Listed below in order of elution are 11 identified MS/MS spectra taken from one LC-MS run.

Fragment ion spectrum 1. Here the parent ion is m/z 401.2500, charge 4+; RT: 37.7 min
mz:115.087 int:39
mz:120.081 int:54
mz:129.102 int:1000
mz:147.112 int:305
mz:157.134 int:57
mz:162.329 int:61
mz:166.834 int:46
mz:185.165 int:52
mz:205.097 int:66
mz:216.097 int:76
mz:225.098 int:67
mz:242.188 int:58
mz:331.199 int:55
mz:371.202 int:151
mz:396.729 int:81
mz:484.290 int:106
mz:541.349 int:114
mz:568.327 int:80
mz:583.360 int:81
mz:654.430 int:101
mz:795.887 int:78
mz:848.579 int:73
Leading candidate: LKPKPIDVQVISHK
Estimated probability: 0.90
Chemical formula: C74H128N20O19; Cleavages seen: 6 of 13
Peaks accounted for:
m/z 129.102: y1-H2O
m/z 147.112: y1
m/z 242.188: b2
m/z 371.202: y3
m/z 484.290: y4
m/z 568.327: y10(2+)
m/z 583.360: y5

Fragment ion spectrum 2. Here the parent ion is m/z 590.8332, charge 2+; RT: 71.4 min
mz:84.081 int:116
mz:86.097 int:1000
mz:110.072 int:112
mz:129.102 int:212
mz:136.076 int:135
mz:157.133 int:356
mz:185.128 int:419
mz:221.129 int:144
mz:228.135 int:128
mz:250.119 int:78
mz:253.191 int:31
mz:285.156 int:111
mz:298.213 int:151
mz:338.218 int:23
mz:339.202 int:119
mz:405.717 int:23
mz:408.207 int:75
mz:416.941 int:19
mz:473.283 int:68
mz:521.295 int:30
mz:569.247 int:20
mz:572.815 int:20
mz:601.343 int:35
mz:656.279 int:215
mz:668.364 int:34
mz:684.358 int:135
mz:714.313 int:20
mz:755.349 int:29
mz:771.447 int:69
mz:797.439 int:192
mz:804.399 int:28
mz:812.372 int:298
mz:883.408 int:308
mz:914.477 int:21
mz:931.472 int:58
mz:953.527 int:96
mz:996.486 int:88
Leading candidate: LNGVIYISSSK
Estimated probability: 0.99
Chemical formula: C53H89N13O17; Cleavages seen: 6 of 10
Peaks accounted for:
m/z 84.081: K-NH3 immonium
m/z 86.097: L/I immonium
m/z 129.102: y1-H2O
m/z 136.076: Y immonium
m/z 228.135: b2
m/z 285.156: b3
m/z 408.207: y4
m/z 521.295: y5
m/z 684.358: y6
m/z 797.439: y7
m/z 953.527: y9
Likely also present: AIIAGVSC[Carbamidomethyl]YAR/2 at m/z 590.81, with b2 185.128, b3 298.213, y4 569.247, y5 656.279, y6 755.349, y7 812.372, y8 883.408

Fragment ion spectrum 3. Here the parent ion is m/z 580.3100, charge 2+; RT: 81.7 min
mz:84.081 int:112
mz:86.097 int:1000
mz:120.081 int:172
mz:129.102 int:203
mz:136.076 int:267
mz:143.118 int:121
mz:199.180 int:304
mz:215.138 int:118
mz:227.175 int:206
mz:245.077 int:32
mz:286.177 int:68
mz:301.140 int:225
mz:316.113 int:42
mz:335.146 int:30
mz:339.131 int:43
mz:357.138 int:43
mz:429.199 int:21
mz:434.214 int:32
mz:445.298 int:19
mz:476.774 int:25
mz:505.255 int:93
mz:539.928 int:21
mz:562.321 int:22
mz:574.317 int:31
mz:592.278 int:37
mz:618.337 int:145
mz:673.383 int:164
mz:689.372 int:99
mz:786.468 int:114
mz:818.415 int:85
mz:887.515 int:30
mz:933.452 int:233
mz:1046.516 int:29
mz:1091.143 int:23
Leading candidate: ILDEALAVC[Carbamidomethyl]R
Estimated probability: 0.99
Chemical formula: C49H86N14O16S; Cleavages seen: 8 of 9
Peaks accounted for:
m/z 86.097: L/I immonium
m/z 199.180: a2
m/z 227.175: b2
m/z 245.077: internal DE
m/z 316.113: internal DEA
m/z 335.146: y2
m/z 429.199: internal LDEA
m/z 434.214: y3
m/z 505.255: y4
m/z 618.337: y5
m/z 689.372: y6
m/z 818.415: y7
m/z 933.452: y8
m/z 1046.516: y9

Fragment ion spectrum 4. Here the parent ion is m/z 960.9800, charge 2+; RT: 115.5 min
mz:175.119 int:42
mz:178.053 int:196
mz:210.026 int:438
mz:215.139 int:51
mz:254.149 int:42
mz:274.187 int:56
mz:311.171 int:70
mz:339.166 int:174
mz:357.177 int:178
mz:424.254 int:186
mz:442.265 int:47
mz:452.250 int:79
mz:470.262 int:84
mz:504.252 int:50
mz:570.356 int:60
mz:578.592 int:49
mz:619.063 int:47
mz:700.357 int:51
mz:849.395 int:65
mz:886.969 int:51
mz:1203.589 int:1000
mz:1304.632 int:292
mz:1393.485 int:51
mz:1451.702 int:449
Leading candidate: EIGGIFTPASVTSEEEVR
Estimated probability: 0.90
Chemical formula: C83H133N21O31; Cleavages seen: 7 of 17
Peaks accounted for:
m/z 175.119: y1
m/z 215.139: a2
m/z 274.187: y2
m/z 339.166: b4-H2O
m/z 357.177: b4
m/z 442.265: a5
m/z 452.250: b5-H2O
m/z 470.262: b5
m/z 849.395: y7
m/z 1203.589: y11
m/z 1304.632: y12
m/z 1451.702: y13

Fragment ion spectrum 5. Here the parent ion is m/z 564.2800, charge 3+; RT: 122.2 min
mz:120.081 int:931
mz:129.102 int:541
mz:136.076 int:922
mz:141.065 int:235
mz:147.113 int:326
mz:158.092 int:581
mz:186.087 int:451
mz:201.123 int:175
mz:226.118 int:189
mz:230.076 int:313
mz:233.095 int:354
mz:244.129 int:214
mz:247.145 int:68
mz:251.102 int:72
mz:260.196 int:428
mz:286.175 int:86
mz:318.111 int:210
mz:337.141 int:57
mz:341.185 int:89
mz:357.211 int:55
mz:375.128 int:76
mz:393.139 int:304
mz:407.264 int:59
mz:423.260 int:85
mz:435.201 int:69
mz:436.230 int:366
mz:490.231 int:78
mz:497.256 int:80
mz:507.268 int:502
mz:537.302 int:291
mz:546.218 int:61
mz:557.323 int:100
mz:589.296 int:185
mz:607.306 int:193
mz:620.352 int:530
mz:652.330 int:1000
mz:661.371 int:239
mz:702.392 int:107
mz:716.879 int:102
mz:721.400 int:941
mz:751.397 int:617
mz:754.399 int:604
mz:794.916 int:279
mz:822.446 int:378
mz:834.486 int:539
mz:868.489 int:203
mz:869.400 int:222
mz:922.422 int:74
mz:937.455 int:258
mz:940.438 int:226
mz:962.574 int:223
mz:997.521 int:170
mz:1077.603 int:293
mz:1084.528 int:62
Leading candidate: YDKTVFDAVDNYLK
Estimated probability: 0.99
Chemical formula: C78H115N17O25; Cleavages seen: 9 of 13
Peaks accounted for:
m/z 120.081: F immonium
m/z 129.102: y1-H2O
m/z 136.076: Y immonium
m/z 147.113: y1
m/z 201.123: internal TV
m/z 230.076: internal DN
m/z 244.129: internal DK
m/z 247.145: internal VF
m/z 251.102: a2
m/z 260.196: y2
m/z 393.139: internal DNY
m/z 423.260: y3
m/z 435.201: b7(2+)
m/z 490.231: b4-H2O
m/z 537.302: y4
m/z 589.296: b5-H2O
m/z 607.306: b5
m/z 652.330: y5
m/z 751.397: y6
m/z 822.446: y7
m/z 869.400: b7
m/z 922.422: b8-H2O
m/z 937.455: y8
m/z 940.438: b8
m/z 1084.528: y9
Likely also present: NAGEMIDKLTLAFNR/3 at m/z 564.96, with b2 186.087, y3 436.230, y4 507.268, y5 620.352, y6 721.400, y7 834.486, y8 962.574, y9 1077.603

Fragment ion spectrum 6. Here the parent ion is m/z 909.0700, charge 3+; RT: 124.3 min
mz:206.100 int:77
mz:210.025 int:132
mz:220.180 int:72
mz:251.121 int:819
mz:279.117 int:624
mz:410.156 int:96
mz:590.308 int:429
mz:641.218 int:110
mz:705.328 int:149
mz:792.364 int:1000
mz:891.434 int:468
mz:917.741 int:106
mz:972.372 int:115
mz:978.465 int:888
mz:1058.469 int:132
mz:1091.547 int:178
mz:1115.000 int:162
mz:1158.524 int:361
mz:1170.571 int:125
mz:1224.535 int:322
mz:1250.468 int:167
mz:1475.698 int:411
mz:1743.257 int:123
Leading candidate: MFMSISDEHGDPTGELSVSDNGLMR
Estimated probability: 0.90
Chemical formula: C112H177N31O42S3; Cleavages seen: 11 of 24
Peaks accounted for:
m/z 251.121: a2
m/z 279.117: b2
m/z 410.156: b3
m/z 590.308: y5
m/z 705.328: y6
m/z 792.364: y7
m/z 891.434: y8
m/z 978.465: y9
m/z 1058.469: y20(2+)
m/z 1091.547: y10
m/z 1115.000: y21(2+)
m/z 1158.524: y22(2+)
m/z 1250.468: b11
m/z 1475.698: y14

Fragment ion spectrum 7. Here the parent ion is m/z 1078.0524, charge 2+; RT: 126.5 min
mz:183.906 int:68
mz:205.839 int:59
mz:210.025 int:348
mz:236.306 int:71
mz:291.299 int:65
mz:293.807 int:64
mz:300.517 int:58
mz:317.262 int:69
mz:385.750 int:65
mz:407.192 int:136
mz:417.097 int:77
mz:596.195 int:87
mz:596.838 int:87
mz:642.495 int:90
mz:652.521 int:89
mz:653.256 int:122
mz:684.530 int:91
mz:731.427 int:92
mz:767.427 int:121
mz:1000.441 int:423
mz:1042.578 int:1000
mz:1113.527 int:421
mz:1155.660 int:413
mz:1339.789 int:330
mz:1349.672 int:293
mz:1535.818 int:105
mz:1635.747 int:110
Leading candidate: YKDMDYAILPVDTQLIEK
Estimated probability: 0.90
Chemical formula: C98H155N21O31S; Cleavages seen: 6 of 17
Peaks accounted for:
m/z 407.192: b3
m/z 653.256: b5
m/z 731.427: y6
m/z 1000.441: b8
m/z 1042.578: y9
m/z 1113.527: b9
m/z 1155.660: y10
m/z 1339.789: y12

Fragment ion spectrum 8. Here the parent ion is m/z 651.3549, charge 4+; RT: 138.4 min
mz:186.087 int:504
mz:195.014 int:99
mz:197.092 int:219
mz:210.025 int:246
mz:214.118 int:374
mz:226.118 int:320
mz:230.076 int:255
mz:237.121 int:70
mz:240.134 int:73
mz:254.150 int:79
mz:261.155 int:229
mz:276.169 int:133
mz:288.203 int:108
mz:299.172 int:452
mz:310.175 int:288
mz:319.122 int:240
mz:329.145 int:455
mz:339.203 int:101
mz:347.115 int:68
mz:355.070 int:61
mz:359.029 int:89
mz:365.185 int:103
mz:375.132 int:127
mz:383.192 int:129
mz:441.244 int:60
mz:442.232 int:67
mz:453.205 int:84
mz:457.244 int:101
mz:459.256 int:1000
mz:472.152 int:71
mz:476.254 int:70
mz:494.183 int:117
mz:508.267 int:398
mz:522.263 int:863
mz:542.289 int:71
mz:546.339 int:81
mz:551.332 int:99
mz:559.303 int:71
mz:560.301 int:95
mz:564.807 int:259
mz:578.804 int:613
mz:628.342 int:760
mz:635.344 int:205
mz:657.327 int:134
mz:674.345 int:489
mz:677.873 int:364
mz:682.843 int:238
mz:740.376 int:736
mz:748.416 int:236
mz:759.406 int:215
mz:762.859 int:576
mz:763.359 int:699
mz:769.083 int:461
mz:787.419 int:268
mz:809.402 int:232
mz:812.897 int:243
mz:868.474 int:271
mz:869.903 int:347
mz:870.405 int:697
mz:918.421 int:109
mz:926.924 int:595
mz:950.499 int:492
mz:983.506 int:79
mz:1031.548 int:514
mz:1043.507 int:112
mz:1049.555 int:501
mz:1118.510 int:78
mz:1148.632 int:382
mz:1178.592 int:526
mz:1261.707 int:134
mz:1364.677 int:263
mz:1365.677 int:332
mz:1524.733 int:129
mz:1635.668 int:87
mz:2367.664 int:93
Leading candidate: NALPQLHFWPHLVVYLNTPTNK
Estimated probability: 0.99
Chemical formula: C124H184N32O30; Cleavages seen: 13 of 21
Peaks accounted for:
m/z 186.087: b2
m/z 261.155: y2
m/z 299.172: b3
m/z 339.203: internal LPQ
m/z 441.244: y4-H2O
m/z 442.232: y4-NH3
m/z 459.256: y4
m/z 542.289: y5-H2O
m/z 546.339: internal PHLVV
m/z 560.301: y5
m/z 657.327: y6-NH3
m/z 674.345: y6
m/z 748.416: y13(2+)
m/z 787.419: y7
m/z 809.402: internal PQLHFW
m/z 950.499: y8
m/z 983.506: y16(2+)
m/z 1031.548: y9-H2O
m/z 1049.555: y9
m/z 1148.632: y10
m/z 1261.707: y11
Likely also present: VNDVC[Carbamidomethyl]WFYKPWFYK/3 at m/z 651.31, with b2 214.118, y2 310.175, b3 329.145, y3 457.244, y5 740.376, y6 868.474, y9 1364.677

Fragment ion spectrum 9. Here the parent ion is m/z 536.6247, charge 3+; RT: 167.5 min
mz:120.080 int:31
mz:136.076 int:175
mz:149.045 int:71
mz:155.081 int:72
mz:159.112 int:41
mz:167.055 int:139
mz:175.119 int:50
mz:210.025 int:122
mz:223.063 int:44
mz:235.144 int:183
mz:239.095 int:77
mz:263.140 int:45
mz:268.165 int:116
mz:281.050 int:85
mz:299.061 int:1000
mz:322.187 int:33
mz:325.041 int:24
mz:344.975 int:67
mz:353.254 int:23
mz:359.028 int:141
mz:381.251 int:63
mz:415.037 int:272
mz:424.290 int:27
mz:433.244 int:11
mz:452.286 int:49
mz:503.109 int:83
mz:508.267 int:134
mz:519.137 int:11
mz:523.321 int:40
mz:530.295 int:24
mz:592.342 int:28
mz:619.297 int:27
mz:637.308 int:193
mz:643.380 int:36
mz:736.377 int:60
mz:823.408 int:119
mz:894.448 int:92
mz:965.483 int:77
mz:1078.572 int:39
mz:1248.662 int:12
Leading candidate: VYPGLLAASVEWFR
Estimated probability: 0.99
Chemical formula: C78H114N18O19; Cleavages seen: 11 of 13
Peaks accounted for:
m/z 120.080: F immonium
m/z 136.076: Y immonium
m/z 175.119: y1
m/z 235.144: a2
m/z 263.140: b2
m/z 268.165: internal PGL
m/z 322.187: y2
m/z 381.251: internal PGLL
m/z 452.286: internal PGLLA
m/z 508.267: y3
m/z 523.321: internal PGLLAA
m/z 530.295: b5
m/z 619.297: y4-H2O
m/z 637.308: y4
m/z 643.380: b6
m/z 736.377: y5
m/z 823.408: y6
m/z 894.448: y7
m/z 965.483: y8
m/z 1078.572: y9
m/z 1248.662: y11

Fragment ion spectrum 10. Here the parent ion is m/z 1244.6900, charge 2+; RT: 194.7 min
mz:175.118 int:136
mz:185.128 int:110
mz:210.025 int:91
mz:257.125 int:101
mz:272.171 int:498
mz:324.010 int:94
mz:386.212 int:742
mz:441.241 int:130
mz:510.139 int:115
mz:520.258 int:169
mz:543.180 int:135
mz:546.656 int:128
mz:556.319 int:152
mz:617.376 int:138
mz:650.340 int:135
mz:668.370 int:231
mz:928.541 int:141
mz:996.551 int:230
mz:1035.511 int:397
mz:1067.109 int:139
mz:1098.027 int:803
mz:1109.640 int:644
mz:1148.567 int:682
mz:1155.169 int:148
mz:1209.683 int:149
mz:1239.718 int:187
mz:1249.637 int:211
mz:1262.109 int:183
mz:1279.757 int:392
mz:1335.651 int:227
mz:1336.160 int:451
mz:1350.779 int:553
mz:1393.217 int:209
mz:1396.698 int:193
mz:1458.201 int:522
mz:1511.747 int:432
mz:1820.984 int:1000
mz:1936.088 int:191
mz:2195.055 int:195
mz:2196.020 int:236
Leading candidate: ALIQQNPEMLAAVLQQLAAVNPR
Estimated probability: 0.90
Chemical formula: C109H186N32O32S; Cleavages seen: 10 of 22
Peaks accounted for:
m/z 175.118: y1
m/z 185.128: b2
m/z 257.125: internal QQ
m/z 272.171: y2
m/z 386.212: y3
m/z 441.241: internal QQLA
m/z 556.319: y5
m/z 668.370: b6
m/z 996.551: y9
m/z 1109.640: y10
m/z 1279.757: y12
m/z 1350.779: y13
m/z 1820.984: y17

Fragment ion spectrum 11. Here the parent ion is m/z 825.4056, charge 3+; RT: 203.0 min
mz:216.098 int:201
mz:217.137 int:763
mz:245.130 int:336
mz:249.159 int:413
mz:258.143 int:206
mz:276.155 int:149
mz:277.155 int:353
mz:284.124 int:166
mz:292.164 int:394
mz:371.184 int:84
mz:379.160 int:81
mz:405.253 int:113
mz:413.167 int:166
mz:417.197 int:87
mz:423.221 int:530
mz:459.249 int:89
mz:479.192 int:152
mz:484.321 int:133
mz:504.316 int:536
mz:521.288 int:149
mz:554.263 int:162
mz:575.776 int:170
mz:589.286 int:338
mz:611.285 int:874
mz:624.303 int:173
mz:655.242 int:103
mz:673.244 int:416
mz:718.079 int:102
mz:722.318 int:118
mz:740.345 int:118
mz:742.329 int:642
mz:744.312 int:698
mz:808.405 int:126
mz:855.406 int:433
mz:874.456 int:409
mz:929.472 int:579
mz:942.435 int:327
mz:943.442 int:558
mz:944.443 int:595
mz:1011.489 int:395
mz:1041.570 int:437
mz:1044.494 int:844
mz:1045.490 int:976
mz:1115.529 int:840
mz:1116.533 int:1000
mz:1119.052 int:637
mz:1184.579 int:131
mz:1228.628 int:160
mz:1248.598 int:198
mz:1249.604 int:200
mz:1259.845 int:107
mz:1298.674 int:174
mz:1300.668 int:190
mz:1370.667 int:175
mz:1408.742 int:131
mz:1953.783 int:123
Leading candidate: IYKVPADEMEALATSLMGMFEK
Estimated probability: 0.99
Chemical formula: C110H176N24O34S3; Cleavages seen: 11 of 21
Peaks accounted for:
m/z 249.159: a2
m/z 258.143: y2-H2O
m/z 276.155: y2
m/z 277.155: b2
m/z 284.124: internal PAD
m/z 405.253: b3
m/z 413.167: internal PADE
m/z 423.221: y3
m/z 504.316: b4
m/z 554.263: y4
m/z 611.285: y5
m/z 624.303: b11(2+)
m/z 673.244: internal PADEME
m/z 742.329: y6
m/z 855.406: y7
m/z 942.435: y8

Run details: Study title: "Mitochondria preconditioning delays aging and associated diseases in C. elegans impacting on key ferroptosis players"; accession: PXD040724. Organism of origin: Caenorhabditis elegans. Conditions of this sample: material: whole worms; extract: tryptic digest of worm lysate. The proteins had been digested by trypsin. MS used: Q Exactive.